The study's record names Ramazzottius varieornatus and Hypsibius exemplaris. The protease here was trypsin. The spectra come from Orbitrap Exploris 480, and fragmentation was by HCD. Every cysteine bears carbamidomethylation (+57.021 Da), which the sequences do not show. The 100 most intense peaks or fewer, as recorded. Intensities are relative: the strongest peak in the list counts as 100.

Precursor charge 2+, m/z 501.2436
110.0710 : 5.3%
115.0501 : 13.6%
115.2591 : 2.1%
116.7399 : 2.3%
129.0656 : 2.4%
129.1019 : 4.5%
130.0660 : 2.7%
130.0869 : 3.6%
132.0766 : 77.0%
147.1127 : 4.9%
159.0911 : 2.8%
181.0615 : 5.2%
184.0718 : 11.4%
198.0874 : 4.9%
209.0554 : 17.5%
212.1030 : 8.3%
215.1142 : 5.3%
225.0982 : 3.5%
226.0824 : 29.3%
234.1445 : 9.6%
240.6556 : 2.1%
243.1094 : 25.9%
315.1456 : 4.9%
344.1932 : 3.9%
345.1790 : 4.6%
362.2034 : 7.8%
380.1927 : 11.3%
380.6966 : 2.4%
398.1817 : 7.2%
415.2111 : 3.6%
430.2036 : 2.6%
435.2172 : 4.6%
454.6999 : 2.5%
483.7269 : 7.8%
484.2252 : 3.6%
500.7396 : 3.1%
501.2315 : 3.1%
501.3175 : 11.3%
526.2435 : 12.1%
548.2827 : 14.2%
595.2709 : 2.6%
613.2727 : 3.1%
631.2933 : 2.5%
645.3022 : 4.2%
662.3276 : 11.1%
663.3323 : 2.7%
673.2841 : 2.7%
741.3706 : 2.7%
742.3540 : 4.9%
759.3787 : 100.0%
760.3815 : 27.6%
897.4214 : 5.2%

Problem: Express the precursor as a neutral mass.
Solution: The m/z less the proton mass (1.00728), all multiplied by 2, is 1000.473 Da.

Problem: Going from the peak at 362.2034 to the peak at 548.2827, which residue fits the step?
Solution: Gap: 186.0793 | Match: tryptophan (W) | Residue mass: 186.0793

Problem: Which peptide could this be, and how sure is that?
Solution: NQPNWQSK
Certainty: 99%
Other contenders: n/a

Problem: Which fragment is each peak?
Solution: 759.3787 (y6), 226.0824 (b2-17), 760.3815 (y6+i), 243.1094 (b2), 548.2827 (y4), 526.2435 (internal QPNW), 380.1927 (y6^2), 662.3276 (y5), 234.1445 (y2), 212.1030 (internal PN), 362.2034 (y3), 398.1817 (internal PNW), 215.1142 (a2), 147.1127 (y1), 315.1456 (internal WQ), 742.3540 (y6-17), 435.2172 (y7-18^2), 345.1790 (y3-17), 129.1019 (y1-18), 645.3022 (y5-17), 344.1932 (y3-18), 130.0869 (y1-17), 225.0982 (b2-18), 613.2727 (internal PNWQS), 159.0911 (imm W), 741.3706 (y6-18), 663.3323 (y5+i), 380.6966 (y6^2+i)

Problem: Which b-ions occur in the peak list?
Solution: b2.